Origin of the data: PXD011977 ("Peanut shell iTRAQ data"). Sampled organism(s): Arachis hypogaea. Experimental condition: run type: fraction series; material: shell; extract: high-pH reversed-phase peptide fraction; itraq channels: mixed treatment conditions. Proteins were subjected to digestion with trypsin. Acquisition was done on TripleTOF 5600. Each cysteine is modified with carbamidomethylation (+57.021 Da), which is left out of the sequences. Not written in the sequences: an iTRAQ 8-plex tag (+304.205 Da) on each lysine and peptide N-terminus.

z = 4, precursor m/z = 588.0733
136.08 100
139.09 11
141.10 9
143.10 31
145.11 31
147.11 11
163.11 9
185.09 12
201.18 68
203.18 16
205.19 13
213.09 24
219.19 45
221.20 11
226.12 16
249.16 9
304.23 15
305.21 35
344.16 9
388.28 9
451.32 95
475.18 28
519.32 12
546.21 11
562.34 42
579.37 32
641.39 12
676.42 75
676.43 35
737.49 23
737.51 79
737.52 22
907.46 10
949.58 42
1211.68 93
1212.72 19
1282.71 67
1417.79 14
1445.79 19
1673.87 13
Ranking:
* KPDFDAYIDPQK | near certain, 99%
PTMs: only the fixed ones | Elemental formula: C87[13C]21H169N24[15N]3O30 | Calculated mass: 2348.3144 Da | Precursor mass error: -21.4 ppm | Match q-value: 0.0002 | Species: Arachis hypogaea
Peak identities: imm. Y (136.08), PD-CO internal (185.09), PD internal (213.09), PQ internal (226.12), tag ion (305.21), y1 (451.32), PDFD internal (475.18), PDFDA internal (546.21), y2-NH3 (562.34), y2 (579.37), y3 (676.43), b1 (737.51), b3 (949.58), b5 (1211.68), b6 (1282.71), a7 (1417.79), b7 (1445.79), b9 (1673.87)